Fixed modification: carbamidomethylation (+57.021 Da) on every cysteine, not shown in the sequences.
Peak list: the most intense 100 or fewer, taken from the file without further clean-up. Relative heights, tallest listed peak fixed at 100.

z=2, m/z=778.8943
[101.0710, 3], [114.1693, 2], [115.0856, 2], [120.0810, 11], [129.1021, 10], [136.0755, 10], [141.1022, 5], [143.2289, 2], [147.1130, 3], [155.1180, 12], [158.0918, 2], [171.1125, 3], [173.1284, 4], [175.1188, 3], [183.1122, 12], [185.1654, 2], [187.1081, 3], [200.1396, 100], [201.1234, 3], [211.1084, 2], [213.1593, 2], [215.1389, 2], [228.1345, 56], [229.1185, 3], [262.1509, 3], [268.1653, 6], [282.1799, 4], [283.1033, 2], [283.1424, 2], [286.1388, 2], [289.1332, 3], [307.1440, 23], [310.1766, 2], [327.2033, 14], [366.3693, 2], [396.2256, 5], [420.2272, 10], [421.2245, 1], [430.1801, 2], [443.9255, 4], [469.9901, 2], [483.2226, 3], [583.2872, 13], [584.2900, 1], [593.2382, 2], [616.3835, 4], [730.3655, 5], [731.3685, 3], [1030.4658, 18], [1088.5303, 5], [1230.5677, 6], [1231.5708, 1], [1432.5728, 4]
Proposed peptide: NLVSIGDGAFYLCK
Certainty: 99%
Other candidates: none in contention
Formula: C70H109N17O21S | Calculated mass: 1555.7705 Da | Bond coverage: 8 of 13 | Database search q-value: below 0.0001 | Order taken from the database: N1-L2, S4-I5, G6-A9
Fragment assignments: imm. F 120.08, y1-H2O 129.10, imm. Y 136.08, y1 147.11, int(IG) 171.11, int(SI-CO) 173.13, int(SI-H2O) 183.11, int(LV-CO) 185.17, int(VS) 187.11, a2 200.14, int(SI) 201.12, b2-NH3 211.11, int(LV) 213.16, b2 228.13, int(IGD) 286.14, y2-H2O 289.13, y2 307.14, b3-NH3 310.18, b3 327.20, b4-H2O 396.23, y3 420.23, y4 583.29, y4 13C 584.29, y5 730.37, y5 13C 731.37, y9 1030.47

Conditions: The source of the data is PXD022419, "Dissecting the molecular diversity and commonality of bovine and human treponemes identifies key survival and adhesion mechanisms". Recorded for this sample: material: cell pellet. The protein sample was treated with trypsin for digestion. Source instrument: Q Exactive.